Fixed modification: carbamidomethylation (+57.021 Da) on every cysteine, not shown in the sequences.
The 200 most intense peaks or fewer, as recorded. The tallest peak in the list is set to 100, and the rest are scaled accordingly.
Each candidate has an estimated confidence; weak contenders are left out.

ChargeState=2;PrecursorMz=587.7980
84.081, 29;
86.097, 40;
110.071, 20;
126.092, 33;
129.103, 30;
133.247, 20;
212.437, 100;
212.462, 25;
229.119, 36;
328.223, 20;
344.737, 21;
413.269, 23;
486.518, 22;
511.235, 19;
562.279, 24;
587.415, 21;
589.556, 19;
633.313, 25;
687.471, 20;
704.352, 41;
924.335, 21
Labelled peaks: 86.097 (immonium L/I), 126.092 (immonium K(ac)-NH3), 229.119 (b2), 562.279 (y4), 633.313 (y5), 704.352 (y6)
Call: VEEIAAGK(ac)CR
Match probability: 90%
Chemical formula: C48H83N15O17S; Error: +0.2 ppm; Share of listed intensity explained: 33%; Backbone bonds with an ion: 4 of 9; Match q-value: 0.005; Protein match: Large ribosomal subunit protein eL20 (Rpl18a, P62717); Position in protein: 129-138; Organism: Mus musculus; Neutral mass: 1173.581 Da; Order not fixed by the main ion series: V1-E2, E3-I4, G7-R10

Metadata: The sample was obtained from Mus musculus. Conditions of this sample: strain: 3T3-L1; material: differentiating adipocyte cells; extract: acetyl-lysine peptide immunoaffinity enrichment. Proteins were subjected to digestion with trypsin. The peptides were measured on Q Exactive HF.